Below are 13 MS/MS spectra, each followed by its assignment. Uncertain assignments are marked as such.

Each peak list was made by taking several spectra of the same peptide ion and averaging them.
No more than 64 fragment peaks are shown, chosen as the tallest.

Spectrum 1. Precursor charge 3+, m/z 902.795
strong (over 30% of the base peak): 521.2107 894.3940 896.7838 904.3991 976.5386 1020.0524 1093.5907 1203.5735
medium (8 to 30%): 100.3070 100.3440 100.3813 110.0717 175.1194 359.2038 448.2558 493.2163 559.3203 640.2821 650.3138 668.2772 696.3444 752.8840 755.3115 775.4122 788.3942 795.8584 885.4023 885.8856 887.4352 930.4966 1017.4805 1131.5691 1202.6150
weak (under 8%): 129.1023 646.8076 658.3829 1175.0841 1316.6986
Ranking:
#1 Q(-17.03)GNTHFSPGQRVVLASNGSQVTVSPR - good
Annotated peaks:
  1020.0524 y20^2+
  1093.5907 y21^2+
  976.5386 y19^2+
  896.7838 prec-H2O^3+
  521.2107 b5
  668.2772 b6
  755.3115 b7
  696.3444 b13^2+
  752.8840 b14^2+
  788.3942 b15^2+
  493.2163 a5
  175.1194 y1
  930.4966 y9
  359.2038 y3
  1202.6150 y12
  1131.5691 y11
  110.0717 H immonium
  640.2821 a6
  559.3203 y5
  646.8076 b12^2+
  658.3829 y6

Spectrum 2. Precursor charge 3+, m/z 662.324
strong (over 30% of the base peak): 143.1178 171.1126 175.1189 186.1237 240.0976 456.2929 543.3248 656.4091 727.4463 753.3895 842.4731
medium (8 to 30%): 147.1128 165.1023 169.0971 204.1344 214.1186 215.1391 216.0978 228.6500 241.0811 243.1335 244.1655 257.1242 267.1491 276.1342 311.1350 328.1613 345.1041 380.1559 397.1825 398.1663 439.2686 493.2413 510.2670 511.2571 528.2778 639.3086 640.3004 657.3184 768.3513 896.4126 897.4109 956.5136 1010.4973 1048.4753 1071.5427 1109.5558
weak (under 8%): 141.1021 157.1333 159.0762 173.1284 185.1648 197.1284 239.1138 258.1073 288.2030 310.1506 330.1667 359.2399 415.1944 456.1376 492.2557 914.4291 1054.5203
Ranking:
#1 QQASLEEQN(+0.98)NDALSPAIR - fair
#2 QQASLEEQNN(+0.98)DALSPAIR - speculative
Same sequence; the site is what is uncertain.
Annotated peaks under the best match:
  543.3248 y5
  656.4091 y6
  456.2929 y4
  727.4463 y7
  842.4731 y8
  175.1189 y1
  240.0976 b2-NH3
  1071.5427 y10
  257.1242 b2
  639.3086 b6-H2O
  510.2670 b5-H2O
  657.3184 b6
  896.4126 b8-H2O
  311.1350 b3-NH3
  345.1041 internal N(+0.98)ND
  243.1335 internal LE
  215.1391 internal LE-CO
  768.3513 b7-H2O
  228.6500 y4^2+
  328.1613 b3
  528.2778 b5
  956.5136 y9
  398.1663 b4-NH3
  169.0971 internal PA
  397.1825 b4-H2O
  439.2686 y4-NH3
  1054.5203 y10-NH3
  914.4291 b8
  415.1944 b4
  239.1138 b2-H2O
  258.1073 internal EQ
  359.2399 y3
  330.1667 internal SLE
  310.1506 b3-H2O
  141.1021 internal PA-CO
  159.0762 internal AS
  288.2030 y2

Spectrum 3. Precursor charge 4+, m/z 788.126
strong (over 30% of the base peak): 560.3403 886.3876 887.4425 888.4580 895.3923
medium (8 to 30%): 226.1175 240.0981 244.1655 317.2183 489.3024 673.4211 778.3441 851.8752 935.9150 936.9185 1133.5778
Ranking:
#1 Q(-17.03)QEEPEHFRLDYFSVQSGSNDIATAAVK - good
Annotated peaks:
  560.3403 y6
  886.3876 b14-H2O^2+
  895.3923 b14^2+
  778.3441 b12^2+
  673.4211 y7
  1133.5778 y12
  851.8752 b13^2+
  935.9150 b15-H2O^2+
  240.0981 b2
  489.3024 y5
  317.2183 y3

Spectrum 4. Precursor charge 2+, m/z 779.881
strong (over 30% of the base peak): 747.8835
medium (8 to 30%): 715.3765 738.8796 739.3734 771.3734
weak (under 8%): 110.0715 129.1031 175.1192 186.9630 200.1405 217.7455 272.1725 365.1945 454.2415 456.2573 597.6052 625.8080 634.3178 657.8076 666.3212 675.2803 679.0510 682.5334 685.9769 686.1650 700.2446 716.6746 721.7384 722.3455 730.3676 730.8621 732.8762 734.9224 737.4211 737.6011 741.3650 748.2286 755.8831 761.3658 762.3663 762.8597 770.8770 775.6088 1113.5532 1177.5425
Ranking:
#1 QVHSNSFM(+15.99)RPSPR - good
Annotated peaks:
  747.8835 prec-CH4SO^2+
  771.3734 prec-NH3^2+
  770.8770 prec-H2O^2+
  456.2573 y4
  175.1192 y1
  110.0715 H immonium
  634.3178 y11-CH4SO^2+
  365.1945 b3
  657.8076 y11-NH3^2+
  200.1405 a2
  272.1725 y2
  666.3212 y11^2+
  1177.5425 y10-NH3

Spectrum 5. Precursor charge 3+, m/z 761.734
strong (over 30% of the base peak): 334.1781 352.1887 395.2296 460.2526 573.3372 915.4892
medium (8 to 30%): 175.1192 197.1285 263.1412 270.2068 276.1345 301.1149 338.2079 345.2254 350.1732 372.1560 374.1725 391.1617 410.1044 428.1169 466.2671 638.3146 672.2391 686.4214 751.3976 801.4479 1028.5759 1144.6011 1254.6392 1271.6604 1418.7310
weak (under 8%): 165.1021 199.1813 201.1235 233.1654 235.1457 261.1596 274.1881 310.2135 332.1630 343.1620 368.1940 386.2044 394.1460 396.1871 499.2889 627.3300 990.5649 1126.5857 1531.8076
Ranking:
#1 Q(-17.03)IIGADGLIFQDLN(+0.98)DLIDAVR - good
#2 Q(-17.03)IIGADGLIFQ(+0.98)DLNDLIDAVR - speculative
Same sequence; the site is what is uncertain.
Annotated peaks under the best match:
  395.2296 b4
  573.3372 y5
  460.2526 y4
  338.2079 b3
  686.4214 y6
  801.4479 y7
  345.2254 y3
  638.3146 b7
  175.1192 y1
  391.1617 internal FQD
  466.2671 b5
  276.1345 internal FQ
  301.1149 internal GADG
  197.1285 a2
  751.3976 b8
  1254.6392 b12
  310.2135 a3
  274.1881 y2
  1126.5857 y10-H2O
  233.1654 internal IF-CO
  261.1596 internal IF

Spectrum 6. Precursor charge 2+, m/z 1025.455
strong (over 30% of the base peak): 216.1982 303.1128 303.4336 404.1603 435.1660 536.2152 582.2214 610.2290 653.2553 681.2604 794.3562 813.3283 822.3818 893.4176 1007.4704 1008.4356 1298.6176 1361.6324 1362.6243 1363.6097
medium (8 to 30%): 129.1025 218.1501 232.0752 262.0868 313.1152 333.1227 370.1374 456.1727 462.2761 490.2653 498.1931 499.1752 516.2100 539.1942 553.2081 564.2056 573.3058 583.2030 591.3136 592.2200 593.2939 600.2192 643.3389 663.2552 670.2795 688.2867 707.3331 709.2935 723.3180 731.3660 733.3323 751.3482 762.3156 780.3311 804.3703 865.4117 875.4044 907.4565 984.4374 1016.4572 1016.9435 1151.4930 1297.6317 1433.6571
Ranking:
#1 QSNGETAPNDESINN(+0.98)M(+15.99)LAK - good
Annotated peaks:
  1362.6243 y12
  1363.6097 y12 13C
  1298.6176 y12-CH4SO
  1016.4572 prec-H2O^2+
  670.2795 b7-H2O
  907.4565 y8
  370.1374 b4-NH3
  593.2939 y5
  1433.6571 y13
  1016.9435 prec-NH3^2+
  313.1152 b3-NH3
  688.2867 b7
  600.2192 b6-NH3
  218.1501 y2
  643.3389 y6-CH4SO
  499.1752 b5-NH3
  456.1727 internal PNDE
  516.2100 b5
  707.3331 y6
  129.1025 y1-H2O
  498.1931 b5-H2O

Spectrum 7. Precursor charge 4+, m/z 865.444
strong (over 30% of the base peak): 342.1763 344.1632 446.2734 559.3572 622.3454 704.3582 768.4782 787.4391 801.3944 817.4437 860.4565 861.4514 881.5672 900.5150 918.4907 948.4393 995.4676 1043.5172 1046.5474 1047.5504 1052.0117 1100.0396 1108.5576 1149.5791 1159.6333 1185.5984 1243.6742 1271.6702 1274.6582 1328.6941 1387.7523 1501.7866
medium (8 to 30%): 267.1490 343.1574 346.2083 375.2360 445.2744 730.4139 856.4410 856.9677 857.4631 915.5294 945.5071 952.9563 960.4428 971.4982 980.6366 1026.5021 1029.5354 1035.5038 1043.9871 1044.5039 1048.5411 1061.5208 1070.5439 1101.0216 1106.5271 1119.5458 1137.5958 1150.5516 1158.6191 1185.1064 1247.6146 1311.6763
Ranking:
#1 QFREQMSAAGFTLAGADHAIIPVM(+15.99)LGDAVVAQK - good
Annotated peaks:
  1108.5576 b21^2+
  787.4391 y8
  1052.0117 b20^2+
  995.4676 b19^2+
  1047.5504 y10
  344.1632 internal PVM(+15.99)
  900.5150 y9
  1100.0396 b21-NH3^2+
  622.3454 y12^2+
  1243.6742 y12
  1043.5172 b20-NH3^2+
  1048.5411 y10 13C
  445.2744 y4
  343.1574 internal GDAV
  346.2083 y3
  1106.5271 b10
  1311.6763 y27-NH3^2+
  730.4139 y7
  960.4428 b8-H2O
  1029.5354 y10-H2O

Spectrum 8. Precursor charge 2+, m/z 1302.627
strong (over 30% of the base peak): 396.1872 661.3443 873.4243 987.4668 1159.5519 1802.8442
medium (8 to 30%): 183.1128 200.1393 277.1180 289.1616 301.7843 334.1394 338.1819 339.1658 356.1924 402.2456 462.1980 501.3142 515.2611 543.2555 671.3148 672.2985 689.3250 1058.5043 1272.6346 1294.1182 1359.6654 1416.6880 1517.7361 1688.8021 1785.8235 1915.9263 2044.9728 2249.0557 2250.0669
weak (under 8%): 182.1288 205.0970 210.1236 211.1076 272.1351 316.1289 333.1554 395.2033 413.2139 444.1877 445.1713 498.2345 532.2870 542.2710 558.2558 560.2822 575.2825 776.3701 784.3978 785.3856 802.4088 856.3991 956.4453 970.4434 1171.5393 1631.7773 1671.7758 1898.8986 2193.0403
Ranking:
#1 QVQGFEINGNTGSLTANPDC(+57.02)VINR - firm
Annotated peaks:
  873.4243 y7
  661.3443 y5
  987.4668 y8
  396.1872 b4-NH3
  1802.8442 y17
  1159.5519 y10
  1058.5043 y9
  289.1616 y2
  1416.6880 y13
  543.2555 b5-NH3
  1688.8021 y16
  402.2456 y3
  672.2985 b6-NH3
  339.1658 b3-NH3
  1517.7361 y14
  1915.9263 y18
  1272.6346 y11
  462.1980 internal QGFE
  200.1393 a2
  2250.0669 y21 13C
  689.3250 b6
  356.1924 b3
  2044.9728 y19
  671.3148 b6-H2O
  1294.1182 prec-NH3^2+
  1785.8235 y17-NH3
  1359.6654 y12
  338.1819 b3-H2O
  501.3142 y4
  277.1180 internal FE
  334.1394 internal GFE
  2249.0557 y21
  1631.7773 y15
  333.1554 internal QGF
  785.3856 b7-NH3
  560.2822 b5
  802.4088 b7
  776.3701 y6
  210.1236 b2-H2O
  970.4434 y8-NH3
  413.2139 b4
  211.1076 b2-NH3
  272.1351 y2-NH3
  1171.5393 b11-NH3
  856.3991 y7-NH3
  205.0970 internal GF
  532.2870 a5
  956.4453 b9-NH3
  1671.7758 y16-NH3
  784.3978 b7-H2O
  395.2033 b4-H2O
  316.1289 internal GFE-H2O
  542.2710 b5-H2O
  1898.8986 y18-NH3

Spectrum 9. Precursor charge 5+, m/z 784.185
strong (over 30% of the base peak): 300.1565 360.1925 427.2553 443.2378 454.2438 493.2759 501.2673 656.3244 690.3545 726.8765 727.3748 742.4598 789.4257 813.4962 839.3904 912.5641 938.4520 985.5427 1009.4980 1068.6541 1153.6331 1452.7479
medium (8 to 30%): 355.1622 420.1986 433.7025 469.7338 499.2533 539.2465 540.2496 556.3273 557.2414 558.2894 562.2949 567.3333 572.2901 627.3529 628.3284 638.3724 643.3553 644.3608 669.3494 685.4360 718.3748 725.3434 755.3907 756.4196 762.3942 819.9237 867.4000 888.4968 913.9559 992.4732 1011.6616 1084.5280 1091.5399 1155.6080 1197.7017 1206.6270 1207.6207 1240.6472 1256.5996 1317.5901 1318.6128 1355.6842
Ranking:
#1 PVSTNPENVAPQTPEQNAIADGYAPDSPAPVVQQTSAR - good
Annotated peaks:
  985.5427 y9
  727.3748 y14^2+ 13C
  726.8765 y14^2+
  493.2759 y9^2+
  938.4520 b9
  1153.6331 y11
  1009.4980 b10
  789.4257 y7
  839.3904 b8
  690.3545 y6
  1452.7479 y14
  300.1565 internal IAD
  499.2533 b5
  540.2496 internal PEQNA
  562.2949 y5
  992.4732 b10-NH3
  762.3942 y15^2+
  1355.6842 y13
  725.3434 b7
  888.4968 y8
  669.3494 y13-H2O^2+
  355.1622 internal PEQ

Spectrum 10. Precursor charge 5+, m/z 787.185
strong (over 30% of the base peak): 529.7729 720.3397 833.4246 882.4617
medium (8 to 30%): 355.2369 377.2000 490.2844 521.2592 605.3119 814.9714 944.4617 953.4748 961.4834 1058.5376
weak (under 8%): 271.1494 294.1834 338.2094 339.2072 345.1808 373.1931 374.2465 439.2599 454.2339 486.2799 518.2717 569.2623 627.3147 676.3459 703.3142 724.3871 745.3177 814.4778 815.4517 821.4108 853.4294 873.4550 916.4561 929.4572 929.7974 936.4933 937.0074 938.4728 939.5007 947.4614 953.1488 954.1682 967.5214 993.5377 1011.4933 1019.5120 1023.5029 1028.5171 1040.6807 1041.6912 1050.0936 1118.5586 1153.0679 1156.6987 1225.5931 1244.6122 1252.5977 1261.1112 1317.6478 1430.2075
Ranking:
#1 Q(-17.03)LLTDNM(+15.99)DILHAMKDALMKYETIDAPQIDDLMAR - tentative
#2 Q(-17.03)LLTDNMDILHAMKDALM(+15.99)KYETIDAPQIDDLMAR - speculative
#3 Q(-17.03)LLTDNMDILHAM(+15.99)KDALMKYETIDAPQIDDLMAR - speculative
Same sequence; the site is what is uncertain.
Annotated peaks under the best match:
  720.3397 y6
  833.4246 y7
  529.7729 y9^2+
  605.3119 y5
  490.2844 y4
  1058.5376 y9
  961.4834 y8
  944.4617 y8-NH3
  521.2592 y9-NH3^2+
  377.2000 y3
  338.2094 b3
  439.2599 b4
  339.2072 internal PQI
  703.3142 y6-NH3
  569.2623 internal PQIDD
  1244.6122 y11
  454.2339 internal PQID

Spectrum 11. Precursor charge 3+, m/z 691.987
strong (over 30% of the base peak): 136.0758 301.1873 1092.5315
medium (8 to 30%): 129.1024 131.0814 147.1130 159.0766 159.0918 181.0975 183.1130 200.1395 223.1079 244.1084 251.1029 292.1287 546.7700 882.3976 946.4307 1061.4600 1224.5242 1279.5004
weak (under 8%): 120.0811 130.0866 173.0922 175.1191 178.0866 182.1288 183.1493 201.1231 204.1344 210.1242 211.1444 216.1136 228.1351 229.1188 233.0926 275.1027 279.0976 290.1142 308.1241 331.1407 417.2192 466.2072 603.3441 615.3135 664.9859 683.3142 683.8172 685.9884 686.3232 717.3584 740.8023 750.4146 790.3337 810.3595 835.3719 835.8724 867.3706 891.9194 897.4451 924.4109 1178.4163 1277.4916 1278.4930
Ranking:
#1 QVIDDM(+15.99)ATDATM(+15.99)FDVNKK - good
Annotated peaks:
  200.1395 a2
  147.1130 y1
  129.1024 y1-H2O
  686.3232 prec-H2O^3+ 13C
  130.0866 y1-NH3
  228.1351 b2
  120.0811 F immonium
  867.3706 y15^2+
  750.4146 y6
  835.8724 y15-CH4SO^2+ 13C
  685.9884 prec-H2O^3+
  835.3719 y15-CH4SO^2+
  897.4451 y7
  603.3441 y5
  210.1242 b2-H2O

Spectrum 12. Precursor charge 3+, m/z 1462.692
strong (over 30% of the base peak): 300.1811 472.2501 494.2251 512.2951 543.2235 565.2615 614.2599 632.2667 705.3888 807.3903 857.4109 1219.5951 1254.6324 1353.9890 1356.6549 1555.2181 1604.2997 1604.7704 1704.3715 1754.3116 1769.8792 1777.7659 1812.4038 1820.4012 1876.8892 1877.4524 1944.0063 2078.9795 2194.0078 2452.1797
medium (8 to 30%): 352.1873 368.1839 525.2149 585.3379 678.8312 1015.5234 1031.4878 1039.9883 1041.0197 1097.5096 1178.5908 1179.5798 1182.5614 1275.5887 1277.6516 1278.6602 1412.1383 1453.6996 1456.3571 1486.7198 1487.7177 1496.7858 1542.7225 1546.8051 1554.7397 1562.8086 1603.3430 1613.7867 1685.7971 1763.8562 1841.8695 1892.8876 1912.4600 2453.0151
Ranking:
#1 Q(-17.03)VDPAALTVHYVTALGTDSFSQ(+0.98)QMLDAWHGENVDTSLTQR - tentative
#2 Q(-17.03)VDPAALTVHYVTALGTDSFSQQ(+0.98)MLDAWHGENVDTSLTQR - tentative
Same sequence; the site is what is uncertain.
Annotated peaks under the best match:
  1219.5951 y11
  1604.7704 y29^2+
  565.2615 b6
  705.3888 y6
  494.2251 b5
  1356.6549 y12
  1555.2181 y28^2+
  807.3903 y14^2+
  1015.5234 b10
  678.8312 y12^2+
  1178.5908 b11
  1562.8086 b15
  1278.6602 b12 13C
  1179.5798 b11 13C
  1277.6516 b12
  1613.7867 y14
  1542.7225 y13
  1841.8695 y16

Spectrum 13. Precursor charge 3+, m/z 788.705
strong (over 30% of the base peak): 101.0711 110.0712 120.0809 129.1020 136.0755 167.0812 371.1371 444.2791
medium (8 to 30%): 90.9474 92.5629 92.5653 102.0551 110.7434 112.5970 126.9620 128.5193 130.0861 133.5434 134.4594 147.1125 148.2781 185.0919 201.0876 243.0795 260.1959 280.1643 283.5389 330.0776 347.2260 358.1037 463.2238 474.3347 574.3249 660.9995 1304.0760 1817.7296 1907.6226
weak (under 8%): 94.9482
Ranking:
#1 Q(-17.03)MQAECTFTNHAFDSLIPSLK - good
Annotated peaks:
  371.1371 b3
  444.2791 y4
  120.0809 F immonium
  101.0711 Q immonium
  167.0812 internal PS-H2O
  110.0712 H immonium
  129.1020 y1-H2O
  243.0795 b2
  185.0919 internal PS
  260.1959 y2
  130.0861 y1-NH3
  147.1125 y1
  201.0876 internal AE
  102.0551 E immonium
  463.2238 internal FDSL
  347.2260 y3

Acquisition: The biological material was derived from Escherichia coli. The technique used to fragment the peptides was HCD.